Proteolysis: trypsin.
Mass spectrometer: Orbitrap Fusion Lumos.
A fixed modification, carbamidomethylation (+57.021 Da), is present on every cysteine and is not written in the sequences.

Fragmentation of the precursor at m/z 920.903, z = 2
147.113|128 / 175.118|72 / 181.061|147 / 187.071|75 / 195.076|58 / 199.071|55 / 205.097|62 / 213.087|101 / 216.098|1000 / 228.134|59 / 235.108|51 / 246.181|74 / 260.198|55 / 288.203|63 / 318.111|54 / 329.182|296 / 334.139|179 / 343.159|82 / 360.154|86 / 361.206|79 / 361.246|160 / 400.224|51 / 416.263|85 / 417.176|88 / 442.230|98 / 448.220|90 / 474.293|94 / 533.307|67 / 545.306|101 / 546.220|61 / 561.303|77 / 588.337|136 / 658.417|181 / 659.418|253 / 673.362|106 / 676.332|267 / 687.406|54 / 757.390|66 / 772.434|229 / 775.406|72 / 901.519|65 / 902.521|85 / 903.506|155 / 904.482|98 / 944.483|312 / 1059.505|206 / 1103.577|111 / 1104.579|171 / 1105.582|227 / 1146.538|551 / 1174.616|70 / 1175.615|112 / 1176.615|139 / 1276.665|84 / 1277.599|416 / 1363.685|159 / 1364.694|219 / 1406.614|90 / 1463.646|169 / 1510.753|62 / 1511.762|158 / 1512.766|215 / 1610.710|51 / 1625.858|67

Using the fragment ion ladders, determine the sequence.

A precursor at m/z 920.903 with charge 2+ means a neutral mass of 1839.791 Da.

Reading from the C-terminal end, the y series starts at water plus a proton (19.018):
y1 175.118: +156.100 = R
y2 288.203: +113.085 = L/I
y3 416.263: +128.060 = Q
y4 545.306: +129.043 = E
y5 673.362: +128.056 = Q
y6 772.434: +99.072 = V
y8 944.483: +172.049 = a gap that may be D + G (this step gives no order)
y9 1059.505: +115.022 = D
y10 1146.538: +87.033 = S
y12 1406.614: +260.076 = a gap that may be E + M (this step gives no order)
y13 1463.646: +57.032 = G
y14 1610.710: +147.064 = F
Final y -> MH+: 230.09 = a gap that may be E + T (this step gives no order)

That gives <gap 230.09>FG<gap 260.076>SD<gap 172.049>VQEQLR; these steps do not settle the rest. Leu and Ile weigh the same, so both are written L.

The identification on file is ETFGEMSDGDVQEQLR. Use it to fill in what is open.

- ET: calculated 230.090, observed 230.09
- EM: calculated 260.083, observed 260.076
- GD: calculated 172.048, observed 172.049
Peptide mass: 1839.795 Da (calculated).

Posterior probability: 0.99
Labelled peaks: y1+ (175.118); b2-H2O+ (213.087); y2+ (288.203); GEM internal (318.111); FGE internal (334.139); DVQ internal (343.159); b3-H2O+ (360.154); y3+ (416.263); b4-H2O+ (417.176); y4+ (545.306); b5-H2O+ (546.220); y5+ (673.362); y6+ (772.434); y8+ (944.483); y9+ (1059.505); y10+ (1146.538); y11+ (1277.599); y12+ (1406.614); y13+ (1463.646); y14+ (1610.710)